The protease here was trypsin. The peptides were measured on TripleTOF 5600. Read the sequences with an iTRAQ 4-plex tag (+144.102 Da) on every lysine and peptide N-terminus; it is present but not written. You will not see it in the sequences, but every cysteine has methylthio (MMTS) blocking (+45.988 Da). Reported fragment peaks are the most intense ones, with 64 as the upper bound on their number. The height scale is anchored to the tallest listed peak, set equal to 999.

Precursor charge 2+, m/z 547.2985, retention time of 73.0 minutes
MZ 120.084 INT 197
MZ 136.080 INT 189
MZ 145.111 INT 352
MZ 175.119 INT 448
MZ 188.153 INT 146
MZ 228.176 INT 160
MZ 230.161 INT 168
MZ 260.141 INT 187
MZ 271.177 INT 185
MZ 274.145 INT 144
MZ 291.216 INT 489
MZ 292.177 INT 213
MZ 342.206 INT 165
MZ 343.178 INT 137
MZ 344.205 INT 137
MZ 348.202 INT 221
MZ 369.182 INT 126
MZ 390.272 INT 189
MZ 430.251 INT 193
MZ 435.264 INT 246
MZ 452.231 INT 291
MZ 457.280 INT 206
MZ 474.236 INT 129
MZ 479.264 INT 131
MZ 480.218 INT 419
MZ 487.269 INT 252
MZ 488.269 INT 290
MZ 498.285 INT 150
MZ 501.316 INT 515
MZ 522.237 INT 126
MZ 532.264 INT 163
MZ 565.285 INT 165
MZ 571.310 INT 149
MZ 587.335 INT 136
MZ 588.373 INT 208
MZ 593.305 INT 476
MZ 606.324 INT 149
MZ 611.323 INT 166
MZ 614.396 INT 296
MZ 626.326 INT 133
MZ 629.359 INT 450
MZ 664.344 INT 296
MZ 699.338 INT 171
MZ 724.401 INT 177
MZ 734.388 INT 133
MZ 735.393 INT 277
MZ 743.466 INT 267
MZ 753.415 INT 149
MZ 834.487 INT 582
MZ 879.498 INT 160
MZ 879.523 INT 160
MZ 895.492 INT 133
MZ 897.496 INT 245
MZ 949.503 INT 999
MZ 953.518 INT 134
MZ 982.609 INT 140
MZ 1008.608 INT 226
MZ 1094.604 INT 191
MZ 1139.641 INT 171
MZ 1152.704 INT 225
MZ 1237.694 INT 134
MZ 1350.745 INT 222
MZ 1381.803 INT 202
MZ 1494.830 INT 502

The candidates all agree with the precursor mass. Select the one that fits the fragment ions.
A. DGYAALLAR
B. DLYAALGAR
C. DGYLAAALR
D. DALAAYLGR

Choice C, DGYLAAALR. Tally of matched b and y ions: 6 for A, 3 for B, 9 for C and 3 for D.

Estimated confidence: 99%
Fragment annotation: 145.111 = tag ion, 175.119 = y1, 260.141 = b1, 271.177 = y2-NH3, 452.231 = a3, 480.218 = b3, 501.316 = y5, 593.305 = b4, 614.396 = y6, 664.344 = b5, 735.393 = b6, 834.487 = y8